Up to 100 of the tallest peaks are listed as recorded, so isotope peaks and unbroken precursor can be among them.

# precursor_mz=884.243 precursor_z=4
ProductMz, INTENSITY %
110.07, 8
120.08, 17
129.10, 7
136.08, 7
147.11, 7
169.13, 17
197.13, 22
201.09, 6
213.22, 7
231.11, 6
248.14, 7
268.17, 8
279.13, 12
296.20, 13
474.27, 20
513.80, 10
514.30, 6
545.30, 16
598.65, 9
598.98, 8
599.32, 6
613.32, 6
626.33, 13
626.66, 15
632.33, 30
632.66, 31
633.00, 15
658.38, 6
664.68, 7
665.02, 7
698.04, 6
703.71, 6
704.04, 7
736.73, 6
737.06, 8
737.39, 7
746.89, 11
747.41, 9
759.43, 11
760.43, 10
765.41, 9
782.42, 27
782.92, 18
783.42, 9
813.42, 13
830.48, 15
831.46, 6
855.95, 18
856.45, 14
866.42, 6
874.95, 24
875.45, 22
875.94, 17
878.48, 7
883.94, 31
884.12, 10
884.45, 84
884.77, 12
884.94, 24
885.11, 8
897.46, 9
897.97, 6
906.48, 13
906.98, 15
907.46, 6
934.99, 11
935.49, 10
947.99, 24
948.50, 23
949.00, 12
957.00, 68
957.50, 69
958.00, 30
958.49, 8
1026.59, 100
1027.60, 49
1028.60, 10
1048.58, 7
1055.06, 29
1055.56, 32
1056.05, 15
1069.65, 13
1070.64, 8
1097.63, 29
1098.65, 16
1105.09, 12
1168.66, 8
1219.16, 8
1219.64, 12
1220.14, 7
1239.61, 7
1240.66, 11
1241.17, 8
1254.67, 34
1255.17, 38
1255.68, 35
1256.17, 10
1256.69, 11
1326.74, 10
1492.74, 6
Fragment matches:
474.27	y4
545.30	y5 +A
658.38	y6 +L
759.43	y7 +T
830.48	y8 +A
1026.59	y10 +PV
513.80	y10^2
1097.63	y11 +A
1168.66	y12 +A
1326.74	y14 +AS
279.13	b5^2
613.32	b11^2
746.89	b14^2 +PGL
782.42	b15^2 +A
855.95	b16^2 +F
906.48	b17^2 +T
957.00	b18^2 +T
1055.06	b20^2 +PV
703.71	b20^3
736.73	b21^3 +V
1219.16	b24^2 +ASA
1254.67	b25^2 +A
897.46	b17-18^2
947.99	b18-18^2
169.13	internal PV-28
197.13	internal PV
201.09	internal EA
268.17	internal PGL
296.20	internal PVV
120.08	F immonium
514.30	y10^2 isotope
737.06	b21^3 isotope
737.39	b21^3 2nd isotope
760.43	y7 isotope
782.92	b15^2 isotope
783.42	b15^2 2nd isotope
856.45	b16^2 isotope
897.97	b17-18^2 isotope
906.98	b17^2 isotope
948.50	b18-18^2 isotope
949.00	b18-18^2 2nd isotope
957.50	b18^2 isotope
958.00	b18^2 2nd isotope
958.49	b18^2 3rd isotope
1027.60	y10 isotope
1028.60	y10 2nd isotope
1055.56	b20^2 isotope
1056.05	b20^2 2nd isotope
1255.17	b25^2 isotope
1255.68	b25^2 2nd isotope
Peptide call: REEAARLAQEAPGLAFTTPVVASAAPVATLAPTTR - probable, 90%
Modified residues: none; Molecular formula: C155H257N45O49; Monoisotopic mass: 3532.9002 Da; Explained intensity: 61%; From protein: Calmodulin-regulated spectrin-associated protein 3 (Camsap3, Q80VC9); Location: 930-964; Protein's organism: Mus musculus; Stretches of unproven order: R1-A5, R6-A11, P12-L14, P19-V20, A22-S23, P26-V27, P32-R35

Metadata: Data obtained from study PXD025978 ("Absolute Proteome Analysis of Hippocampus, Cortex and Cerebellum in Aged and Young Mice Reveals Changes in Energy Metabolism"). Sample species: Mus musculus. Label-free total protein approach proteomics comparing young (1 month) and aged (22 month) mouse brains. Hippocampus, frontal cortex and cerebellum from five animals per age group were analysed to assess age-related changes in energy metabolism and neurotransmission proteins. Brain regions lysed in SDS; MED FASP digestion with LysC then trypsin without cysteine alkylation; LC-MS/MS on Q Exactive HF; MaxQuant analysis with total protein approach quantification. Sample details: strain: C57BL/10J; extract: SDS lysate, MED FASP LysC and trypsin digest. Protein cleavage by trypsin. The instrument was Q Exactive HF, and the fragmentation method was HCD.